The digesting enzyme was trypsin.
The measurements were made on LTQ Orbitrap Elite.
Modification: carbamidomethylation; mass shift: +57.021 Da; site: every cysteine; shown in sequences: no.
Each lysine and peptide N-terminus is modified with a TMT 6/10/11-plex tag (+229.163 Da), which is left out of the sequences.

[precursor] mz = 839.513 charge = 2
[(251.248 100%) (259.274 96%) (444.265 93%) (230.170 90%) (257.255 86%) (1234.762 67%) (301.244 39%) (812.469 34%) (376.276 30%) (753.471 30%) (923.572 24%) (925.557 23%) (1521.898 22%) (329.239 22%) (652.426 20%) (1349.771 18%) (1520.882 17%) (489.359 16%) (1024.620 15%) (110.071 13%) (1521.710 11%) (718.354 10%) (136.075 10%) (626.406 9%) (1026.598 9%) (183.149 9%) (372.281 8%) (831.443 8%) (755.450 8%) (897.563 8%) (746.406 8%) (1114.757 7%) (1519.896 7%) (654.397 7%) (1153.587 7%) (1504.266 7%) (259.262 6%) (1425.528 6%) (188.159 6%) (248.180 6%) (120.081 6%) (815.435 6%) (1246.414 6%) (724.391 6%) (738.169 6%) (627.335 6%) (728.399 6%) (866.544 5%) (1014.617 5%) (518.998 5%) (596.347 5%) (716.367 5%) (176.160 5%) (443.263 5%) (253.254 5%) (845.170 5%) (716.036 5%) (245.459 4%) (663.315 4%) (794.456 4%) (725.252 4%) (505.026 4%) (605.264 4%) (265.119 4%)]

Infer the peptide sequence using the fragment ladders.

Neutral precursor mass: 1677.011 Da, from m/z 839.513 at charge 2+.

y ladder, starting at 19.018 for water plus a proton, read from the C-terminus:
y1 376.276: +357.258 = K(+229.16)
y2 489.359: +113.083 = L/I
y3 652.426: +163.067 = Y
y4 753.471: +101.045 = T
y5 866.544: +113.073 = L/I
y6 923.572: +57.028 = G
y7 1024.620: +101.048 = T
y9 1234.762: +210.142 = a gap (could be L/I + P, in either order)
y10 1349.771: +115.009 = D
MH+ - last y ion: 328.25 = V with the terminal +229.16

b series from the N-terminal end, starting value H+ (1.007):
b1 329.239: +328.232 = V with the terminal +229.16
b2 444.265: +115.026 = D
b4 654.397: +210.132 = a gap (could be L/I + P, in either order)
b5 755.450: +101.053 = T
b6 812.469: +57.019 = G
b7 925.557: +113.088 = L/I
b8 1026.598: +101.041 = T
Between the last b ion and the whole peptide (MH+ - H2O): 633.41 = a gap that this step does not resolve

Sequence with mass gaps: VD[gap 210.132]TGLTYLK. Any L could be I.

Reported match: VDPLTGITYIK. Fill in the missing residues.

Gap 210.132 -> PL (210.137)
Peptide mass: 1677.012 Da (calculated).

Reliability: 0.99
Ions assigned: imm(Y) = 136.075; tag ion = 230.170; int(TY) = 265.119; a1 = 301.244; b1 = 329.239; y1 = 376.276; b2 = 444.265; y2 = 489.359; a4 = 626.406; y3 = 652.426; b4 = 654.397; y4 = 753.471; b5 = 755.450; b6-H2O = 794.456; b6 = 812.469; y5 = 866.544; a7 = 897.563; y6 = 923.572; b7 = 925.557; y7 = 1024.620; b8 = 1026.598; y9 = 1234.762; y10 = 1349.771